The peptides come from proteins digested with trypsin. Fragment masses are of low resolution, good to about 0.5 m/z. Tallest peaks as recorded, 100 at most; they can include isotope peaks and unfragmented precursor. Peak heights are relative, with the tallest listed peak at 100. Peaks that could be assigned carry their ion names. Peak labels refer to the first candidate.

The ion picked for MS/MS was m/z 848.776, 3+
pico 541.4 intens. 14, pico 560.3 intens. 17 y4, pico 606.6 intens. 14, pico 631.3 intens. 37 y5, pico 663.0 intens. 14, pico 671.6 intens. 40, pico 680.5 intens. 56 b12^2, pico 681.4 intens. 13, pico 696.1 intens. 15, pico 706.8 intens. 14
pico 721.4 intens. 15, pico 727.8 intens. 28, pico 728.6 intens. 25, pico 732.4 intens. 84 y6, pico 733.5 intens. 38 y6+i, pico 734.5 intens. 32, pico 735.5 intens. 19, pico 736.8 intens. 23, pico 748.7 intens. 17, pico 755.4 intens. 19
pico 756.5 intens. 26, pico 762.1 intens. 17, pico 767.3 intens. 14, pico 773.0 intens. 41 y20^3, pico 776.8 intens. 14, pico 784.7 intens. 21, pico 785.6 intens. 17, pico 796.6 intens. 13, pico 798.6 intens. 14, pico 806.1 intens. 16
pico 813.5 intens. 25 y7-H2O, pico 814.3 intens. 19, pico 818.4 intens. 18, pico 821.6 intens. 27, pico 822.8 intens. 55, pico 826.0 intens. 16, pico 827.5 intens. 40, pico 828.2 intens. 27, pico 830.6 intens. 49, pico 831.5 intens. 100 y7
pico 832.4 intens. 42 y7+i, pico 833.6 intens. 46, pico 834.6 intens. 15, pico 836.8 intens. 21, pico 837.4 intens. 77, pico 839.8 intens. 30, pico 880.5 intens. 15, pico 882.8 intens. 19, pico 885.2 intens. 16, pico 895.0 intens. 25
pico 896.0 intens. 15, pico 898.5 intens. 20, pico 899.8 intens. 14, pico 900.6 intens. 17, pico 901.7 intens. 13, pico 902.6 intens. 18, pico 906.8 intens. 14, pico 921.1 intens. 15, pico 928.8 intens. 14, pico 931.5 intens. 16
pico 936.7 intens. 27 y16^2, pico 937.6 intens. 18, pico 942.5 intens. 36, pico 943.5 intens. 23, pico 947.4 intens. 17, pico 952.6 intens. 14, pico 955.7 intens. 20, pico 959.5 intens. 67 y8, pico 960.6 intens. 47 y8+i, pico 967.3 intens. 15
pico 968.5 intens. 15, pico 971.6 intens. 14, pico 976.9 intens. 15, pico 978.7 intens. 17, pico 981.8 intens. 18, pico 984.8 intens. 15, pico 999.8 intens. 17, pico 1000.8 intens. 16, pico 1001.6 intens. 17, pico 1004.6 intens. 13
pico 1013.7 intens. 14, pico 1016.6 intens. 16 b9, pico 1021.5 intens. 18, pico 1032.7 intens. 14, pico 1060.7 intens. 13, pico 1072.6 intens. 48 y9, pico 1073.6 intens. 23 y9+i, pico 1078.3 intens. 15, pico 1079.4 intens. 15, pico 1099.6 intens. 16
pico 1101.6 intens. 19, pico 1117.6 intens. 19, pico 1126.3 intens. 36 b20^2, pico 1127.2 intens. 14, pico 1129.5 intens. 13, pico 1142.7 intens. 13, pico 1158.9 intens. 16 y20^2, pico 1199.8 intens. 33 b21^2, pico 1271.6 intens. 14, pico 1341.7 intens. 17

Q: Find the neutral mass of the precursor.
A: 2543.306 Da, from (m/z − 1.00728) × 3.

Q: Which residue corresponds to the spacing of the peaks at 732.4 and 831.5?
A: Difference 99.1, in line with valine (V) (residue mass 99.1).

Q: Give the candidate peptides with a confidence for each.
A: EVDNSKIETTLEILQVTAEHFK 0.99

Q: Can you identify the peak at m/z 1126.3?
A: The ion b20^2 gives the peak at m/z 1126.3; it corresponds to the first 20 residues (EVDNSKIETTLEILQVTAEH), charge 2+.

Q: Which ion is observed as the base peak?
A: The ion observed at m/z 831.5 is y7. It represents the last 7 residues (VTAEHFK), charge 1+.

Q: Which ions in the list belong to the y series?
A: y4, y5, y6, y7, y8, y9, y16 and y20.

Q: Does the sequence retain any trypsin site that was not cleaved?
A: The sequence shows 1: after K6.